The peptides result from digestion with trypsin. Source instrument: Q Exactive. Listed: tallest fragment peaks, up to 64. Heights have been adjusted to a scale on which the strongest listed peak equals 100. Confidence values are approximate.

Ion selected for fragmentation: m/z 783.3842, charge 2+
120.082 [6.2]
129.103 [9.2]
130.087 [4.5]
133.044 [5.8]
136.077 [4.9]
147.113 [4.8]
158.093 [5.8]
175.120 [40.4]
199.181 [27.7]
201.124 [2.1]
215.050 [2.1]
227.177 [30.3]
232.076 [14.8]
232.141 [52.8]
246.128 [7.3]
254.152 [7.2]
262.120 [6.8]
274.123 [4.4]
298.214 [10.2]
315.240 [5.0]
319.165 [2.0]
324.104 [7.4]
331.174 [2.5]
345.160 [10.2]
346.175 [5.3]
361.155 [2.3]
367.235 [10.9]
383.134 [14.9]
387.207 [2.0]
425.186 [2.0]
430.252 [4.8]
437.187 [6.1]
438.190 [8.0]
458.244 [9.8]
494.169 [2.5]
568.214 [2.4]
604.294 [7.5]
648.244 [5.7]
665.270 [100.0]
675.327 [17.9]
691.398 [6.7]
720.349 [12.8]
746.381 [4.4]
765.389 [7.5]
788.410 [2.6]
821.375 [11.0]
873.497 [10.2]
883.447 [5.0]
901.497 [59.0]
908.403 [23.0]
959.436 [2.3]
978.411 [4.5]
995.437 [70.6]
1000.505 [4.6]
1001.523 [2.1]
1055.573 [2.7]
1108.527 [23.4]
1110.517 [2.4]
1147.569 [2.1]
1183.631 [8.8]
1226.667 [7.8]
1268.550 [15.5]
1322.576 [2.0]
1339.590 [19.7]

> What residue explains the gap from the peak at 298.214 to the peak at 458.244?
The distance between the peaks is 160.030, which fits the residue mass of cysteine (C) with carbamidomethylation, 160.031.

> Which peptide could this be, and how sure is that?
LLAC(cam)ISSRPGQC(triox)GR, 90%

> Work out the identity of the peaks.
- 133.044: immonium C(cam)
- 158.093: y(1)-NH3
- 175.120: y(1)
- 199.181: a(2)
- 201.124: IS internal
- 227.177: b(2)
- 232.076: AC(cam) internal
- 232.141: y(2)
- 246.128: C(cam)I-CO internal
- 274.123: C(cam)I internal
- 298.214: b(3)
- 331.174: SSR internal
- 345.160: LAC(cam) internal
- 361.155: C(cam)IS internal
- 383.134: y(3)
- 430.252: a(4)
- 458.244: b(4)
- 494.169: y(4)-NH3
- 568.214: y(5)
- 648.244: y(6)-NH3
- 665.270: y(6)
- 821.375: y(7)
- 873.497: a(8)
- 901.497: b(8)
- 908.403: y(8)
- 978.411: y(9)-NH3
- 995.437: y(9)
- 1055.573: b(10)
- 1108.527: y(10)
- 1183.631: b(11)
- 1268.550: y(11)
- 1322.576: y(12)-NH3
- 1339.590: y(12)